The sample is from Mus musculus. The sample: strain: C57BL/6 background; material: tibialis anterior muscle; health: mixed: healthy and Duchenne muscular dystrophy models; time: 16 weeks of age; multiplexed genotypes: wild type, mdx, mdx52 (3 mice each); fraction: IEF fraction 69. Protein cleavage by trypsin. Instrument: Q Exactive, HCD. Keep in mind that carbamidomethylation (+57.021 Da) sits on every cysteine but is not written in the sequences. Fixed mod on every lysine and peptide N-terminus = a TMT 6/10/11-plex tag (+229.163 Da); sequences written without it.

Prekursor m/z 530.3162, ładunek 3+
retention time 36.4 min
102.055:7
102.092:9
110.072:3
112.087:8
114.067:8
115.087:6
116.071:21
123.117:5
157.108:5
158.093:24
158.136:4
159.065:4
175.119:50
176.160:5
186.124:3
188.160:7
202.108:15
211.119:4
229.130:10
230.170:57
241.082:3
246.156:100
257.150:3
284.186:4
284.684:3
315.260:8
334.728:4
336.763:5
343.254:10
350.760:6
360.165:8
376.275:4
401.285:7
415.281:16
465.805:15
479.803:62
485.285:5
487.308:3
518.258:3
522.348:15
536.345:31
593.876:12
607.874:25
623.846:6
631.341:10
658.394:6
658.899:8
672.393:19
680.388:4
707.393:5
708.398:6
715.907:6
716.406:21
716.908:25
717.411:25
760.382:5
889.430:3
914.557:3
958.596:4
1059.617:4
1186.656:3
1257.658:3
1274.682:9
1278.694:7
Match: LKEELE(me)EAR, probability 0.85; or LKEELEE(me)AR, probability 0.05
Elemental formula: C64[13C]8H123N15[15N]2O22; Theoretical neutral mass: 1587.9238 Da; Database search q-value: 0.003; Protein match: Eukaryotic translation initiation factor 4 gamma 1 (Eif4g1, Q6NZJ6); Taxon: Mus musculus; Observed mass: 1587.927 Da
What each peak is for the first candidate:
102.06  imm(E)
112.09  imm(R-NH3)
157.11  y1-H2O
158.09  y1-NH3
175.12  y1
229.13  y2-NH3
230.17  intact tag
246.16  y2
257.15  internal LE(me)
315.26  a1
343.25  b1
350.76  b2^2
415.28  b3^2
479.80  b4^2
487.31  internal KE
518.26  y4
536.35  b5^2
607.87  b6^2
623.85  y8^2
631.34  y5
672.39  b7^2
760.38  y6
889.43  y7
958.60  b4